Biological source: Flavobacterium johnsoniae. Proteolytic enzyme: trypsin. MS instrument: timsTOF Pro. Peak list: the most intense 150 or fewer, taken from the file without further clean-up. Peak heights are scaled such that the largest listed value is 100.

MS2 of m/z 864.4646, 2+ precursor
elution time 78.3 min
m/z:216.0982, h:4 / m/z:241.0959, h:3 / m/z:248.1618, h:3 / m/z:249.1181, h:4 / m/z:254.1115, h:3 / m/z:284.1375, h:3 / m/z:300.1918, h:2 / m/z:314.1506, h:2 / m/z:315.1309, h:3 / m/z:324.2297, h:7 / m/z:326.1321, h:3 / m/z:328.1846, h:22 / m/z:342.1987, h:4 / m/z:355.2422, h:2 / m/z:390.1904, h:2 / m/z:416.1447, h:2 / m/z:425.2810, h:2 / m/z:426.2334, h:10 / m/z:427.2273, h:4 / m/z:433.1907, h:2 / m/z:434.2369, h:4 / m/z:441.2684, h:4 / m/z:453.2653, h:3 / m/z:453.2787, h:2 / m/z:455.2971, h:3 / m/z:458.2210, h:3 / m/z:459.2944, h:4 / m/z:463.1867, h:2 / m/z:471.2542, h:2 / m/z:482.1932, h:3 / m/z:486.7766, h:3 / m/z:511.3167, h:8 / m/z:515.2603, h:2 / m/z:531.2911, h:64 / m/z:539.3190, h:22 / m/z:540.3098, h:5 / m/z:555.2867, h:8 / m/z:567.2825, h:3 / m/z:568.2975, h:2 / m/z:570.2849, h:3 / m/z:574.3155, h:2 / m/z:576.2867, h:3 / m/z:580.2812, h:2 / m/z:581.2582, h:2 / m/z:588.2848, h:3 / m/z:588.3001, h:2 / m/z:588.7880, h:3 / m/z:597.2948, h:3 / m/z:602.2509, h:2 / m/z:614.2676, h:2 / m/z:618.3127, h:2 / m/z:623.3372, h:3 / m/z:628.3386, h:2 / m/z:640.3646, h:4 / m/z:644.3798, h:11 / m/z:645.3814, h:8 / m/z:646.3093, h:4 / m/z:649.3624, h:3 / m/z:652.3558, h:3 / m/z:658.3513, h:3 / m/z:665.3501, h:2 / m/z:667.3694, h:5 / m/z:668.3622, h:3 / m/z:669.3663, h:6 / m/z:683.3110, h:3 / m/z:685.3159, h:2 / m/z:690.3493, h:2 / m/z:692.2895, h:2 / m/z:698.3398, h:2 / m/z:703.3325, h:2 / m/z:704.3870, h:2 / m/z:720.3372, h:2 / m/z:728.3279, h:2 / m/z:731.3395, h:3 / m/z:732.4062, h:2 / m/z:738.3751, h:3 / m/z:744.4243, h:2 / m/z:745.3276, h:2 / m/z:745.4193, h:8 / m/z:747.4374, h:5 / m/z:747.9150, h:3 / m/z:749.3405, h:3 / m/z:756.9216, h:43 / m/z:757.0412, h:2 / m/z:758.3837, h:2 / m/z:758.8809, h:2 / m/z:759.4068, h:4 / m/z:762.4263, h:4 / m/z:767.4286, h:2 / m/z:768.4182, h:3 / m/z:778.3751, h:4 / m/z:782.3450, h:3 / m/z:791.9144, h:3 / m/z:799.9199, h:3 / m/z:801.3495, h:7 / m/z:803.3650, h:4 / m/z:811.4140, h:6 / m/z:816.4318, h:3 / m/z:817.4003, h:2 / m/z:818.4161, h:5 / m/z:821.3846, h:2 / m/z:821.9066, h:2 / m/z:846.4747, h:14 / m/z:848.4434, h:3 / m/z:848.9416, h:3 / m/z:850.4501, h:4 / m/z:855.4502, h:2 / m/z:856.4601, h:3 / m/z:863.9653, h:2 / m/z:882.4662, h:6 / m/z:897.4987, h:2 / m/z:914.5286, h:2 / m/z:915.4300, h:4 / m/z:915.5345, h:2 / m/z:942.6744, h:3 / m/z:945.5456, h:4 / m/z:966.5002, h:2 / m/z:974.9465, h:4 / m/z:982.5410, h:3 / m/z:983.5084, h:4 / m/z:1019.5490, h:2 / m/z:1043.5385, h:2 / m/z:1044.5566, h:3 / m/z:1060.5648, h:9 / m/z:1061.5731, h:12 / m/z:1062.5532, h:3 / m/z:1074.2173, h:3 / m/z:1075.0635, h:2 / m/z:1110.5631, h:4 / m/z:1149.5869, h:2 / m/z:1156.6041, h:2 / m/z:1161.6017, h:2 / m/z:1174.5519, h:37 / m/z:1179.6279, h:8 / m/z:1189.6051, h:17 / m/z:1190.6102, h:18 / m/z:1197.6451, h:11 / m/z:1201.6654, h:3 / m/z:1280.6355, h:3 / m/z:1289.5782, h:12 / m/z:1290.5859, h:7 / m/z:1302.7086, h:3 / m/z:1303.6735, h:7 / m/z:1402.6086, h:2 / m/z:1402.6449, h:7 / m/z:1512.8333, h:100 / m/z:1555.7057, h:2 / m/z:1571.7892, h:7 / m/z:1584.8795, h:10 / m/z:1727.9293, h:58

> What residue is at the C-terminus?
K (lysine).

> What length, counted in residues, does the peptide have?
16 residues.

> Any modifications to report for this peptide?
Negative.

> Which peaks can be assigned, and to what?
248.16 -> y2, 434.24 -> y3, 531.29 -> y4, 644.38 -> y5, 745.42 -> y6, 846.47 -> y7, 945.55 -> y8, 1060.56 -> y9, 1189.61 -> y10, 1302.71 -> y11, 1512.83 -> y13, 756.92 -> y13 2+, 216.10 -> b3, 426.23 -> b5, 539.32 -> b6, 668.36 -> b7, 882.47 -> b9, 983.51 -> b10, 1197.65 -> b12, 1043.54 -> y9-NH3, 747.92 -> y13-H2O 2+, 1179.63 -> b12-H2O, 640.36 -> a7, 855.45 -> precursor-H2O 2+, 1727.93 -> precursor, 284.14 -> PW internal, 324.23 -> PLI internal, 568.30 -> PLIED internal, 667.37 -> PLIEDV internal, 645.38 -> y5 isotope, 1061.57 -> y9 isotope, 1190.61 -> y10 isotope

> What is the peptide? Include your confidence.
{"SGAPLIEDVTTLPWTK": "confident, 99%"}
Probable co-eluting peptide: DVILDPYLGM[+15.9949]FSTSR, 2+, precursor 865.42. Ions: 328.18 -> b3, 441.27 -> b4, 1174.55 -> y10, 1289.58 -> y11